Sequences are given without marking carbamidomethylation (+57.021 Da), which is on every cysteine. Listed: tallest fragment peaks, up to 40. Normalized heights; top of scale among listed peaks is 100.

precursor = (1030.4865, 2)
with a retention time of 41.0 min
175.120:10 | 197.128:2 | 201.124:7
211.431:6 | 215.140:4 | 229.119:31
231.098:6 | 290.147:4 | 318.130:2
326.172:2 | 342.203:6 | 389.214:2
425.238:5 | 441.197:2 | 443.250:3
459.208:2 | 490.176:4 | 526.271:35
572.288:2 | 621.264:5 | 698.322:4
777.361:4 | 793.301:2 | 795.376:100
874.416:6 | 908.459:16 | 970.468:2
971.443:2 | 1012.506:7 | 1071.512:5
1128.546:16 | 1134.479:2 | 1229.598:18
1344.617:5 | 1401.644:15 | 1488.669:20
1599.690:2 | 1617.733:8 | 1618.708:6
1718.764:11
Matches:
1. VEITESGDTGYIPGDHVDR	near certain
PTMs: none | Matched intensity: 90% | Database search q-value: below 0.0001 | Source protein: DNA-directed RNA polymerase subunit beta' (rpoC, Q57CP9) | Species: Brucella abortus
Annotated peaks: 175.120 is y_1, 290.147 is y_2, 389.214 is y_3, 526.271 is y_4, 698.322 is y_6, 795.376 is y_7, 908.459 is y_8, 1071.512 is y_9, 1128.546 is y_10, 1229.598 is y_11, 1344.617 is y_12, 1401.644 is y_13, 1488.669 is y_14, 1617.733 is y_15, 1718.764 is y_16, 229.119 is b_2, 342.203 is b_3, 443.250 is b_4, 572.288 is b_5, 777.361 is y_7-H2O, 1599.690 is y_15-H2O, 425.238 is b_4-H2O, 971.443 is b_10-H2O, 201.124 is a_2, 197.128 is int. IT-H2O, 215.140 is int. IT, 231.098 is int. TE, 318.130 is int. TES, 621.264 is int. PGDHVD

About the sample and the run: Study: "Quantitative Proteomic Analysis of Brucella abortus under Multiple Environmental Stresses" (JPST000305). Species sampled: Brucella abortus. Conditions of this sample: strain: 104-M; material: cells. Peptides were produced with trypsin as the protease. Acquisition was done on Q Exactive.